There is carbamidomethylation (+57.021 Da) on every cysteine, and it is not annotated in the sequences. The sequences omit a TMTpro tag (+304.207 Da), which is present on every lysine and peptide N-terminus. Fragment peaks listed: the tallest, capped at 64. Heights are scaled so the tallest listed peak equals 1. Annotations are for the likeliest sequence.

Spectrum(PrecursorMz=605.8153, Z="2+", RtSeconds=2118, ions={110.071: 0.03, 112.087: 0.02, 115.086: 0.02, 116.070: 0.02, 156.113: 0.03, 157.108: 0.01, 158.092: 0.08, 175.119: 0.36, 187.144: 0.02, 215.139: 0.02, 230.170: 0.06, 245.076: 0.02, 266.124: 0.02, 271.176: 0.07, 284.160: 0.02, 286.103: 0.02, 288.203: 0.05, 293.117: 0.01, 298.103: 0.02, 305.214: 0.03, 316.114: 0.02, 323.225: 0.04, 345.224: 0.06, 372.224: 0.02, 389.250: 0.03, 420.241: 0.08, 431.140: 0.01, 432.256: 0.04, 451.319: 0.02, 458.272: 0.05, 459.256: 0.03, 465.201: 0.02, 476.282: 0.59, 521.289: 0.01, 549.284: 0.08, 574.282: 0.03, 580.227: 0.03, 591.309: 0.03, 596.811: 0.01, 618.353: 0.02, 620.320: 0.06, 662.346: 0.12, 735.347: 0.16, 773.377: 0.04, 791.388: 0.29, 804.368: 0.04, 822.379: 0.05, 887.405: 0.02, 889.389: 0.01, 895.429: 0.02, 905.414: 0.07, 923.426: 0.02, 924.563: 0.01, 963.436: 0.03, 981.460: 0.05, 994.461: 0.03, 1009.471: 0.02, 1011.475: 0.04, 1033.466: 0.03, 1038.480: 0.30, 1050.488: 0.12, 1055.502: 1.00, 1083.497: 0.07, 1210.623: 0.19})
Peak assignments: 175.119 y1 | 288.203 y2 | 389.250 y3 | 476.282 y4 | 591.309 y5 | 662.346 y6 | 791.388 y7 | 420.241 b1 | 549.284 b2 | 620.320 b3 | 735.347 b4 | 822.379 b5 | 923.426 b6 | 157.108 y1-H2O | 158.092 y1-NH3 | 271.176 y2-NH3 | 372.224 y3-NH3 | 458.272 y4-H2O | 459.256 y4-NH3 | 574.282 y5-NH3 | 773.377 y7-H2O | 804.368 b5-H2O | 905.414 b6-H2O | 521.289 a2 | 895.429 a6 | 596.811 precursor-H2O²⁺ | 1210.623 precursor | 187.144 internal TL-CO | 215.139 internal TL | 298.103 internal EAD-H2O | 316.114 internal EAD | 112.087 immonium R-NH3 | 305.214 whole tag
Sequence: DEADSTLR [very strong, 99%]
Modified residues: only the fixed ones
Formula: C43[13C]7H84N12[15N]2O20
Calculated mass: 1209.6162 Da
Precursor mass error: -0.1 ppm
Explained intensity: 55%
Bond coverage: 7 of 7
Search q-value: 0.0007
Protein match: Collagen alpha-1(II) chain (Col2a1, P28481)
Position in protein: 1242-1249
Protein's organism: Mus musculus
Precursor neutral mass: 1209.616 Da
Order taken from the database: none

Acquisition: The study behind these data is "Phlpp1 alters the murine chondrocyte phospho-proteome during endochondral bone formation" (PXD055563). The sample derives from Mus musculus. Peptides were generated by digestion with trypsin. MS used: Orbitrap Fusion Lumos.